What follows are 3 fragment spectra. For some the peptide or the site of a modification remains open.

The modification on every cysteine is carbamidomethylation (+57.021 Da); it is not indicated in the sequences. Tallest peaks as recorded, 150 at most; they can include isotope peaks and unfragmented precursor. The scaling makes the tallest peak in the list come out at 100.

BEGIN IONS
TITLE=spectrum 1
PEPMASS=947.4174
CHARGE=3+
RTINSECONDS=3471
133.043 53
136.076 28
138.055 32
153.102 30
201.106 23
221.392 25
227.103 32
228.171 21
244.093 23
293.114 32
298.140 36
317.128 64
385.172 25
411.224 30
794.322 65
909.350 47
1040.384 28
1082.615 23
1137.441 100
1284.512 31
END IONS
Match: GVCISPEAIVTADGADFPMDSSNGNCR
P(correct): 0.60
Also possible: anything else (confidence 0.40)
Observed mass: 2839.230 Da
Fragment annotation:
- 133.043: immonium C(cam)
- 227.103: int(PE)
- 244.093: int(ADG)
- 298.140: int(PEA)
- 317.128: b(3)
- 385.172: int(SPEA)
- 411.224: int(PEAI)
- 794.322: y(7)
- 909.350: y(8)
- 1040.384: y(9)
- 1137.441: y(10)
- 1284.512: y(11)

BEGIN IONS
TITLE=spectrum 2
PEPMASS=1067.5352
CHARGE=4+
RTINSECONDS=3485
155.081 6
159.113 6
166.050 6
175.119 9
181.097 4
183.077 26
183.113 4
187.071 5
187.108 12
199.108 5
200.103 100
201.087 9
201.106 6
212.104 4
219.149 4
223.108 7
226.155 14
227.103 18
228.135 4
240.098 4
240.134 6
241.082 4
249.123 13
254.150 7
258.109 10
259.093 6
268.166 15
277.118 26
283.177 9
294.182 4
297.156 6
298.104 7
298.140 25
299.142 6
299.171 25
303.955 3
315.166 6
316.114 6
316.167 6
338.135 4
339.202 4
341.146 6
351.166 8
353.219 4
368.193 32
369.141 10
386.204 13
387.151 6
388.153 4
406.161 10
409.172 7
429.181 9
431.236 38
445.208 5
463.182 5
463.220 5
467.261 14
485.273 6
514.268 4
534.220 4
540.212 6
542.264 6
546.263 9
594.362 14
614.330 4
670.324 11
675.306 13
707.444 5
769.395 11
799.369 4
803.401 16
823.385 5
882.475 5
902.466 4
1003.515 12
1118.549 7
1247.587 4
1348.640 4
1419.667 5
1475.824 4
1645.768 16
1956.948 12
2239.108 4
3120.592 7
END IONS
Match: AQVSVFEEGAEPEAMLQVLGPKPTLPEATEDTVKEDAANR
P(correct): 0.90
Mass error: +2.7 ppm
Cleavages seen: 19 of 39
Observed mass: 4266.112 Da
Fragment annotation:
- 155.081: int(GP)
- 159.113: int(VS-CO)
- 175.119: y(1)
- 181.097: int(PT-H2O)
- 183.077: b(2)-NH3
- 187.071: int(EG)
- 187.108: int(VS)
- 199.108: int(PT)
- 200.103: b(2)
- 201.087: int(AE)
- 201.106: b(2) iso1
- 226.155: int(PK)
- 227.103: int(EP)
- 228.135: int(QV)
- 240.098: int(EGA-H2O)
- 241.082: int(EE-H2O)
- 249.123: int(FE-CO)
- 258.109: int(EGA)
- 259.093: int(EE)
- 268.166: int(LGP)
- 277.118: int(FE)
- 283.177: int(GPK)
- 297.156: int(QVS-H2O)
- 298.104: int(EEG-H2O)
- 298.140: int(AEP)
- 299.142: int(AEP) iso1
- 299.171: b(3)
- 315.166: int(QVS)
- 316.114: int(EEG)
- 316.167: int(AML)
- 368.193: b(4)-H2O
- 386.204: b(4)
- 387.151: int(EEGA)
- 388.153: int(FEE-H2O)
- 406.161: int(FEE)
- 429.181: int(PEAM)
- 431.236: y(4)
- 445.208: int(EAML)
- 463.182: int(FEEG)
- 463.220: int(SVFE)
- 467.261: b(5)-H2O
- 485.273: b(5)
- 542.264: int(PEAML)
- 546.263: y(5)
- 614.330: b(6)-H2O
- 670.324: int(PEAMLQ)
- 675.306: y(6)
- 803.401: y(7)
- 823.385: y(15)++
- 902.466: y(8)
- 1003.515: y(9)
- 1118.549: y(10)
- 1247.587: y(11)
- 1348.640: y(12)
- 1419.667: y(13)
- 1645.768: y(15)
- 1956.948: y(18)
- 2239.108: y(21)
- 3120.592: y(29)

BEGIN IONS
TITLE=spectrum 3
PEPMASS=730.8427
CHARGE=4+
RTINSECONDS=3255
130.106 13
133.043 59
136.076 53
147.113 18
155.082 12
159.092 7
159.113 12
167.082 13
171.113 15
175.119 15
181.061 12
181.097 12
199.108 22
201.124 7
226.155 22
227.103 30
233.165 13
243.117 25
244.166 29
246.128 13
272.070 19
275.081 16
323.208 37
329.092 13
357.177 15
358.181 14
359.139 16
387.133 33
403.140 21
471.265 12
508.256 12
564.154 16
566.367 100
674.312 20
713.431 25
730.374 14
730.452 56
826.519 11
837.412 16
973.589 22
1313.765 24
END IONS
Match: ECGGCPTCPECLSVGPSVFIFPPKPK
P(correct): 0.90
Mass error: -0.4 ppm
Cleavages seen: 8 of 25
Observed mass: 2919.342 Da
Fragment annotation:
- 133.043: immonium C(cam)
- 147.113: y(1)
- 226.155: y(2)-H2O
- 244.166: y(2)
- 272.070: b(2)-H2O
- 275.081: int(CGG)
- 323.208: int(PPK)
- 329.092: b(3)-H2O
- 359.139: int(CPT)
- 387.133: int(CPE)
- 564.154: b(5)
- 566.367: y(5)
- 713.431: y(6)
- 826.519: y(7)
- 973.589: y(8)
- 1313.765: y(12)

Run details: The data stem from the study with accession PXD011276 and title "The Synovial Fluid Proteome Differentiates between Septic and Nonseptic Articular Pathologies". This sample is of Equus caballus origin. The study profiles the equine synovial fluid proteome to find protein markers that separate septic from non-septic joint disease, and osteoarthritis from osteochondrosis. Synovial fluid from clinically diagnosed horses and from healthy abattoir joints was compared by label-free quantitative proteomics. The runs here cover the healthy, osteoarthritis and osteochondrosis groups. Enzyme: trypsin. Note that the instrument was Q Exactive.